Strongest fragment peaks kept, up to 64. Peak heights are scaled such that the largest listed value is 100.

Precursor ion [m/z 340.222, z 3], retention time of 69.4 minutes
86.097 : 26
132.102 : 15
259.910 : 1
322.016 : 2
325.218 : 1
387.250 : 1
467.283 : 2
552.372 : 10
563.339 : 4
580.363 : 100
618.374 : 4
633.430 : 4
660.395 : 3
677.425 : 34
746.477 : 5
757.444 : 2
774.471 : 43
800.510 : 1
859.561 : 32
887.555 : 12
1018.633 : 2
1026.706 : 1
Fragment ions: 132.102 (y1), 552.372 (y5), 467.283 (b4), 580.363 (b5), 677.425 (b6), 774.471 (b7), 887.555 (b8), 563.339 (b5-NH3), 660.395 (b6-NH3), 757.444 (b7-NH3), 746.477 (a7), 859.561 (a8), 618.374 (int(PRGLPP)), 86.097 (Imm-L/I)
Peptide candidates:
1. RPRGLPPLL (prob. 0.99)
Elemental formula: C47H83N15O10
Calculated monoisotopic mass: 1017.6447 Da
Intensity explained: 95%
Cleavages seen: 5 of 8
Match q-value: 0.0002
Source protein: Tectonic-1 (TCTN1, Q2MV58)
Location: 2-10
Protein's organism: Homo sapiens
Measured neutral mass: 1017.644 Da

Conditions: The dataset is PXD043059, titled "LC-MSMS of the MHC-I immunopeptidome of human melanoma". The biological material was derived from Homo sapiens. Sample details: extract: MHC class I immunoprecipitated peptides. The experiment did not involve protease digestion of the sample. Acquisition instrument: orbitrap.